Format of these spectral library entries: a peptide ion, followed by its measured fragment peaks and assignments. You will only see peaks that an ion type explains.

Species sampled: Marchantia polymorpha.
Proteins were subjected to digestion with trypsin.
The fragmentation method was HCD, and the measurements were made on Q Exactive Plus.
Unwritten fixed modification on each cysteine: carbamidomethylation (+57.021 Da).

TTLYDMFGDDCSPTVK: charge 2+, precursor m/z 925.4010
104.053 : 4 "M immonium"
120.081 : 4 "F immonium"
129.102 : 4 "y1-H2O"
130.086 : 12 "y1-NH3"
136.075 : 14 "Y immonium"
147.112 : 11 "y1"
175.107 : 11 "a2"
185.092 : 39 "b2-H2O"
187.143 : 3 "internal TL-CO"
197.128 : 2 "internal TL-H2O"
201.124 : 2 "internal TV"
203.102 : 27 "b2"
215.138 : 5 "internal TL"
246.181 : 5 "y2"
247.074 : 3 "internal DM"
249.159 : 12 "internal LY-CO"
277.153 : 7 "internal LY"
298.175 : 75 "b3-H2O"
316.186 : 21 "b3"
347.230 : 3 "y3"
378.203 : 2 "internal TLY"
392.180 : 26 "internal LYD"
394.142 : 2 "internal DMF"
410.136 : 7 "internal YDM"
426.271 : 5 "y4-H2O"
444.280 : 42 "y4"
451.255 : 6 "a4"
461.237 : 2 "b4-H2O"
479.248 : 4 "b4"
493.230 : 5 "internal TLYD"
523.222 : 2 "internal LYDM"
531.313 : 13 "y5"
563.246 : 4 "y10²⁺"
576.271 : 8 "b5-H2O"
594.280 : 13 "b5"
691.342 : 20 "y6"
707.303 : 6 "b6-H2O"
725.318 : 3 "b6"
767.810 : 2 "y13²⁺"
806.369 : 20 "y7"
854.373 : 3 "b7-H2O"
921.395 : 15 "y8"
960.407 : 3 "y9-H2O"
978.417 : 100 "y9"
1107.477 : 3 "y10-H2O"
1125.486 : 81 "y10"
1256.526 : 45 "y11"
1353.536 : 3 "y12-H2O"
1371.553 : 62 "y12"
1534.615 : 41 "y13"
1647.700 : 7 "y14"
Confidence: 0.99

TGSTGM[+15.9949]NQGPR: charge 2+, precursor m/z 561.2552
112.087 : 5 "R-NH3 immonium"
131.081 : 37 "a2"
145.060 : 6 "internal GS"
158.092 : 6 "y1-NH3"
159.076 : 100 "b2"
161.092 : 24 "internal ST-CO"
171.076 : 20 "internal ST-H2O"
175.119 : 27 "y1"
189.087 : 19 "internal ST"
205.064 : 5 "internal GM[+15.9949]"
218.113 : 6 "a3"
228.098 : 42 "b3-H2O"
246.108 : 32 "b3"
272.172 : 27 "y2"
329.145 : 18 "b4-H2O"
329.192 : 72 "y3"
356.180 : 5 "y7-CH4SO²⁺"
359.666 : 8 "y6²⁺"
386.165 : 6 "b5-H2O"
388.179 : 13 "y7²⁺"
406.704 : 9 "y8-CH4SO²⁺"
429.698 : 12 "y8-H2O²⁺"
430.192 : 11 "y8-NH3²⁺"
438.703 : 30 "y8²⁺"
440.223 : 7 "y4-NH3"
457.252 : 21 "y4"
473.214 : 19 "y9-H2O²⁺"
482.218 : 10 "y9²⁺"
501.723 : 10 "y10-H2O²⁺"
510.729 : 6 "y10²⁺"
529.252 : 7 "parent-CH4SO²⁺"
552.248 : 24 "parent-H2O²⁺"
571.295 : 46 "y5"
654.330 : 14 "y6-CH4SO"
711.352 : 58 "y7-CH4SO"
718.330 : 30 "y6"
775.351 : 91 "y7"
812.400 : 27 "y8-CH4SO"
876.400 : 41 "y8"
899.436 : 16 "y9-CH4SO"
963.429 : 23 "y9"
1020.443 : 8 "y10"
Confidence: 0.99

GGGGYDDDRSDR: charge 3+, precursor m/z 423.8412
112.087 : 7 "R-NH3 immonium"
115.050 : 75 "b2"
136.076 : 68 "Y immonium"
158.092 : 3 "y1-NH3"
172.071 : 12 "b3"
175.119 : 45 "y1"
193.097 : 27 "internal GY-CO"
203.066 : 2 "internal SD"
221.090 : 5 "internal GY"
229.092 : 3 "b4"
251.101 : 2 "internal YD-CO"
267.143 : 36 "y4²⁺"
278.114 : 3 "internal GGY"
279.097 : 2 "internal YD"
315.653 : 2 "y5-H2O²⁺"
316.145 : 2 "y5-NH3²⁺"
324.656 : 72 "y5²⁺"
377.177 : 6 "y3"
382.169 : 48 "y6²⁺"
385.827 : 3 "y10³⁺"
417.835 : 4 "parent-H2O³⁺"
430.678 : 3 "y7-H2O²⁺"
431.172 : 3 "y7-NH3²⁺"
439.683 : 92 "y7²⁺"
474.193 : 4 "internal DDRS"
512.699 : 4 "y8-NH3²⁺"
516.253 : 2 "y4-NH3"
521.214 : 63 "y8²⁺"
549.725 : 96 "y9²⁺"
569.230 : 4 "y10-H2O²⁺"
569.728 : 4 "y10-NH3²⁺"
578.236 : 100 "y10²⁺"
606.745 : 4 "y11²⁺"
631.274 : 3 "y5-NH3"
746.301 : 5 "y6-NH3"
861.333 : 10 "y7-NH3"
Confidence: 0.99

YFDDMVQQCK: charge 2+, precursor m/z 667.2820
101.071 : 3 "Q immonium"
104.053 : 4 "M immonium"
120.081 : 34 "F immonium"
129.102 : 4 "y1-H2O"
130.086 : 2 "y1-NH3"
136.076 : 100 "Y immonium"
147.113 : 5 "y1"
200.139 : 10 "internal VQ-CO"
228.134 : 8 "internal VQ"
235.107 : 2 "internal FD-CO"
247.074 : 2 "internal DM"
257.123 : 2 "internal QQ"
263.103 : 3 "internal FD"
283.144 : 75 "a2"
289.095 : 2 "internal QC"
289.132 : 2 "y2-H2O"
290.117 : 1 "y2-NH3"
307.143 : 16 "y2"
311.139 : 13 "b2"
346.140 : 1 "internal DMV"
362.101 : 6 "internal DDM"
378.130 : 6 "internal FDD"
418.175 : 8 "y3-NH3"
426.165 : 5 "b3"
435.202 : 10 "y3"
461.170 : 6 "internal DDMV"
509.171 : 2 "internal FDDM"
541.192 : 5 "b4"
545.249 : 8 "y4-H2O"
546.234 : 14 "y4-NH3"
563.261 : 13 "y4"
644.237 : 1 "a5"
662.328 : 16 "y5"
672.232 : 2 "b5"
793.369 : 13 "y6"
908.396 : 15 "y7"
1005.403 : 2 "y8-H2O"
1006.401 : 5 "y8-NH3"
1023.422 : 49 "y8"
1170.491 : 12 "y9"
Confidence: 0.99

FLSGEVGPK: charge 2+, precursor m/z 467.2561
120.081 : 90 "F immonium"
129.102 : 4 "y1-H2O"
147.113 : 2 "y1"
173.129 : 3 "internal LS-CO"
201.123 : 1 "internal LS"
226.154 : 2 "y2-H2O"
233.164 : 67 "a2"
244.165 : 11 "y2"
261.159 : 12 "b2"
274.103 : 2 "internal SGE"
283.175 : 1 "y3-H2O"
301.186 : 19 "y3"
400.255 : 10 "y4"
458.248 : 1 "parent-H2O²⁺"
529.299 : 1 "y5"
586.318 : 9 "y6"
655.333 : 2 "y7-H2O"
673.350 : 100 "y7"
768.423 : 3 "y8-H2O"
786.432 : 15 "y8"
Confidence: 0.99

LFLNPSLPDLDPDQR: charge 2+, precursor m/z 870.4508
120.081 : 16 "F immonium"
167.081 : 4 "internal PS-H2O"
175.118 : 6 "y1"
185.091 : 5 "internal PS"
200.139 : 6 "internal LN-CO"
212.102 : 4 "internal NP"
213.085 : 2 "internal PD"
228.134 : 18 "internal LN"
233.164 : 36 "a2"
261.159 : 60 "b2"
280.165 : 9 "internal PSL-H2O"
286.150 : 2 "y2-NH3"
298.176 : 6 "internal PSL"
303.177 : 38 "y2"
374.243 : 16 "b3"
375.203 : 9 "internal FLN"
412.218 : 3 "internal LNPS"
441.197 : 3 "internal PDLD"
460.293 : 2 "a4"
471.259 : 2 "b4-NH3"
478.226 : 6 "y8²⁺"
488.287 : 12 "b4"
515.256 : 64 "y4"
534.769 : 4 "y9²⁺"
568.310 : 2 "b5-NH3"
626.810 : 19 "y11²⁺"
630.281 : 5 "y5"
654.361 : 4 "b6-H2O"
655.343 : 6 "b6-NH3"
672.369 : 5 "b6"
683.833 : 3 "y12²⁺"
743.366 : 12 "y6"
767.444 : 2 "b7-H2O"
768.430 : 4 "b7-NH3"
785.454 : 5 "b7"
858.387 : 3 "y7"
955.445 : 100 "y8"
1068.531 : 10 "y9"
1155.559 : 10 "y10"
1234.598 : 3 "y11-H2O"
1252.614 : 76 "y11"
1348.642 : 2 "y12-H2O"
1349.641 : 3 "y12-NH3"
1366.657 : 13 "y12"
1479.736 : 5 "y13"
Confidence: 0.99